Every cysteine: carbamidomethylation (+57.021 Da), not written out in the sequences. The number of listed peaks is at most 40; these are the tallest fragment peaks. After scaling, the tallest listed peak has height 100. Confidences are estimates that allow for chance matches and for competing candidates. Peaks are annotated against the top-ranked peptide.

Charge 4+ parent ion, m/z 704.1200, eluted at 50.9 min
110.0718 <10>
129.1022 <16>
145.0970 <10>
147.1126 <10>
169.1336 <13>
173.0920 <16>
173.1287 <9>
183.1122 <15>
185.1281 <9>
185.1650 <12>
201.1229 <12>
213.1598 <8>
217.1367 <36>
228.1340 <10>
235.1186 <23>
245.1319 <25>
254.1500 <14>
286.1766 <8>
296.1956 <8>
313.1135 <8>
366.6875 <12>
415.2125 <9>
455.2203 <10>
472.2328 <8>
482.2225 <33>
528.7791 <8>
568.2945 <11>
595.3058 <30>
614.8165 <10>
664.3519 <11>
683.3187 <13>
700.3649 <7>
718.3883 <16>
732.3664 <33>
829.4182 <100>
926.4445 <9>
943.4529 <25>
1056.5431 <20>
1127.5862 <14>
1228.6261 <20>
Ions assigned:
y1 +K: 147.1126
y4 +GYD: 482.2225
y5 +I: 595.3058
y6 +H: 732.3664
y6 2+: 366.6875
y7 +P: 829.4182
y7 2+: 415.2125
y8 +N: 943.4529
y8 2+: 472.2328
y9 +L: 1056.5431
y9 2+: 528.7791
y10 +A: 1127.5862
y11 +T: 1228.6261
y11 2+: 614.8165
y12 2+ +V: 664.3519
y1-H2O: 129.1022
y8-NH3: 926.4445
internal-TA-CO: 145.0970
internal-TA: 173.0920
internal-SL-CO: 173.1287
internal-SL-H2O: 183.1122
internal-AL: 185.1281
internal-LV-CO: 185.1650
internal-SL: 201.1229
internal-LV: 213.1598
internal-LM-CO: 217.1367
internal-IN: 228.1340
internal-PH: 235.1186
internal-LM: 245.1319
internal-TAL: 286.1766
Imm-H: 110.0718
Proposed sequence: [Carbamyl]-RINKLMNESLMLVTALNPHIGYDK
Confidence: 0.90
Modified residues: carbamylation on the N-terminus
Matched intensity: 85%
Backbone bonds with an ion: 10 of 23
Protein: Fumarate hydratase, mitochondrial (FH, P07954)
Location: 444-467
Taxon: Homo sapiens

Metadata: The sample was sourced from Homo sapiens. Peptide fragmentation: HCD.